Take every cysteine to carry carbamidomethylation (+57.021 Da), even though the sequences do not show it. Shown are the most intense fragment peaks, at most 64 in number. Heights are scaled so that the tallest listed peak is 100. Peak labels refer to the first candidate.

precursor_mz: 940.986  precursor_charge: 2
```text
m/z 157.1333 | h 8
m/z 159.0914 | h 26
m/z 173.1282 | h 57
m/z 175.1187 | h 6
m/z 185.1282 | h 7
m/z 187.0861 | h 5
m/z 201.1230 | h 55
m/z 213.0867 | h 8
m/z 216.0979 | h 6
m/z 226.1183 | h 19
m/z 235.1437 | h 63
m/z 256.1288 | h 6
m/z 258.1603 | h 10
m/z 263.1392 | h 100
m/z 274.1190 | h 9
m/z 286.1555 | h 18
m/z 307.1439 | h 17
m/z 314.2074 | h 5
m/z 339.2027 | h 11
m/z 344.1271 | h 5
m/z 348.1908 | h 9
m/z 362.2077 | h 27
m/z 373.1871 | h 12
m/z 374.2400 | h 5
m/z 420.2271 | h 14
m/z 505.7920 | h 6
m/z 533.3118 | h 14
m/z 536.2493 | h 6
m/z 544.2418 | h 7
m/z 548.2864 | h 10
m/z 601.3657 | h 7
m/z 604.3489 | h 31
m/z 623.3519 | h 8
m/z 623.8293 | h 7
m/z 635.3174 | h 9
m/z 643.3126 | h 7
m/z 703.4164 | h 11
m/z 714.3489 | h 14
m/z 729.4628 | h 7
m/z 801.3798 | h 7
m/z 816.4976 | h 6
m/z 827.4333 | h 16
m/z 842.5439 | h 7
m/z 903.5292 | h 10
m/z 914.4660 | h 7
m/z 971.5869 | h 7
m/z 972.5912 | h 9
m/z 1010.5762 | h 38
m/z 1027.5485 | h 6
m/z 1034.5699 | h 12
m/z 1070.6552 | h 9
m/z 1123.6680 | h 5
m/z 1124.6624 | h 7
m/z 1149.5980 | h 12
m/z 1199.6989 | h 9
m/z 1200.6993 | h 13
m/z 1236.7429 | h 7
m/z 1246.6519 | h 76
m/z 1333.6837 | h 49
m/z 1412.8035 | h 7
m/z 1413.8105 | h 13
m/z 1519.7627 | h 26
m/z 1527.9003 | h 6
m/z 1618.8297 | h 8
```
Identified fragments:
y2 307.1439
y3 420.2271
y4 533.3118
y5 604.3489
y6 703.4164
y7 816.4976
y8 903.5292
y9 1034.5699
y10 1149.5980
y11 1246.6519
y11²⁺ 623.8293
y12 1333.6837
y13 1519.7627
y14 1618.8297
b2 263.1392
b3 362.2077
b4 548.2864
b5 635.3174
a2 235.1437
AL-CO internal 157.1333
AL internal 185.1282
PD internal 213.0867
VW-CO internal 258.1603
WS internal 274.1190
VW internal 286.1555
PDM internal 344.1271
VWS internal 373.1871
PDMSL internal 544.2418
PDMSLV internal 643.3126
immonium W 159.0914
Best hit: YVVWSPDMSLVALLCK
Probability: 99%
Modifications: only the fixed ones; Matched intensity: 60%; Bond coverage: 13 of 15; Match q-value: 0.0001; Precursor neutral mass: 1879.957 Da
Further peaks fit a co-eluting peptide: TVLPQLNGLKCTFDSLETSQINVEVELKNLAGVK/4 at m/z 940.26, with b2 201.1230, b3 314.2074, y4 374.2400, y6 601.3657, y7 729.4628, y8 842.5439, y9 971.5869, y10 1070.6552, y11 1199.6989, y13 1412.8035

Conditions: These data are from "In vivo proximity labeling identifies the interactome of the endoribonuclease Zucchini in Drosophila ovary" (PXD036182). Taxonomy: Drosophila melanogaster. Recorded for this sample: material: ovary; genotype: transgenic Zucchini-TurboID; treatment: bait: Zucchini-TurboID; extract: streptavidin-enriched biotinylated peptides. Proteolysis was carried out with trypsin. The fragmentation method was HCD, and the measurements were made on Orbitrap Eclipse.